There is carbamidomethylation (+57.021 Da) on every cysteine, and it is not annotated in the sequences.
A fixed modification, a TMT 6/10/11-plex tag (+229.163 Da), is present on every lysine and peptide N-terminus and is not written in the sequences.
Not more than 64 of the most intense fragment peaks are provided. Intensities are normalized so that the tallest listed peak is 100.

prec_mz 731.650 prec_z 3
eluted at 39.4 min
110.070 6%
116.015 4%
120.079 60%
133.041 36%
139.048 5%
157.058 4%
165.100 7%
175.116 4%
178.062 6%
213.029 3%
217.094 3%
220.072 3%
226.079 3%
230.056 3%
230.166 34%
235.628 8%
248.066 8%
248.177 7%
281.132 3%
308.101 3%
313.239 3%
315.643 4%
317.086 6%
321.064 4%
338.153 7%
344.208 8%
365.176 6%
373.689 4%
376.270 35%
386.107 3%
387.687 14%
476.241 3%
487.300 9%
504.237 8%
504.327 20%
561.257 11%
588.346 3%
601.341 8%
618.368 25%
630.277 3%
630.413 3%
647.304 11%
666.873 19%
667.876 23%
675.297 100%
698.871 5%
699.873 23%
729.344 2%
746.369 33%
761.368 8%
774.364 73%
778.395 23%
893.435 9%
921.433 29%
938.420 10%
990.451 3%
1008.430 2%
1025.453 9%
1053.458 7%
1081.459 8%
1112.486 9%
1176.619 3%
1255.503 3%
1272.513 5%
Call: NCGNVFCSSCCNQK - secure, 99%
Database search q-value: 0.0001 | Protein match: Phosphatidylinositol-3,5-bisphosphate 3-phosphatase MTMR3 (Mtmr3, Q8K296) | Position in protein: 1141-1154 | Neutral mass: 2191.928 Da | Order not shown by the fragments: none
Peak identities:
ion	m/z
immonium F	120.079
immonium C(cam)	133.041
CS-CO internal	220.072
CS-H2O internal	230.056
cleaved tag	230.166
CS internal	248.066
FC internal	308.101
CC internal	321.064
b1	344.208
y1	376.270
a2	476.241
y2-NH3	487.300
b2	504.237
y2	504.327
b3	561.257
y3-NH3	601.341
y3	618.368
a4	647.304
b4	675.297
a5	746.369
y4-NH3	761.368
b5	774.364
y4	778.395
a6	893.435
b6	921.433
y5	938.420
y6-NH3	1008.430
y6	1025.453
a7	1053.458
b7	1081.459
y7	1112.486
y8	1272.513

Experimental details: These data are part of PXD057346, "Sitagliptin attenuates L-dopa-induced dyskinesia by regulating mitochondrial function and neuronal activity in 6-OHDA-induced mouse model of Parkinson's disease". This one is from Mus musculus. Conditions of this sample: run type: fraction series; material: striatum; mixed conditions: vehicle + L-dopa and sitagliptin + L-dopa; fraction: fraction 01. Peptides were generated by digestion with trypsin. The instrument was Orbitrap Exploris 240, and the fragmentation method was HCD.